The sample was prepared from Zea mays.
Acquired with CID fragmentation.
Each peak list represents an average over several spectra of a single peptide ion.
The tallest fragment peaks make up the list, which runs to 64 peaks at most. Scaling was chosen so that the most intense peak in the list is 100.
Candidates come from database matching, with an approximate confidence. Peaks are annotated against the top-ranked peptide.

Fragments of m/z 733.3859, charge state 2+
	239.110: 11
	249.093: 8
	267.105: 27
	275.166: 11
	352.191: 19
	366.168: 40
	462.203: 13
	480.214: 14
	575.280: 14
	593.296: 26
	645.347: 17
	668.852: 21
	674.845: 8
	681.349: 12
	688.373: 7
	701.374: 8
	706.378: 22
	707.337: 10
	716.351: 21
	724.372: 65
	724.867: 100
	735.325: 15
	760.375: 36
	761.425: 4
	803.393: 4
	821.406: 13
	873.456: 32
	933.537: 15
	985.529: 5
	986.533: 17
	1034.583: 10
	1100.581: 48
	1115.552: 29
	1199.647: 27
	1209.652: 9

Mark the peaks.
275.166 is y2 +QK | 645.347 is y5 +EQL | 760.375 is y6 +D | 873.456 is y7 +I | 986.533 is y8 +L | 1100.581 is y9 +N | 1199.647 is y10 +V | 668.852 is y11^2+ +H | 267.105 is b2 +EH | 366.168 is b3 +V | 480.214 is b4 +N | 593.296 is b5 +L | 706.378 is b6 +I | 821.406 is b7 +D | 249.093 is b2-H2O | 462.203 is b4-H2O | 575.280 is b5-H2O | 688.373 is b6-H2O | 803.393 is b7-H2O | 239.110 is a2 | 724.372 is prec-H2O^2+ | 724.867 is prec-NH3^2+

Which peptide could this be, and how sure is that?
1) EHVNLIDEQLQK	0.99

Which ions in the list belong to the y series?
y2, y5, y6, y7, y8, y9, y10 and y11.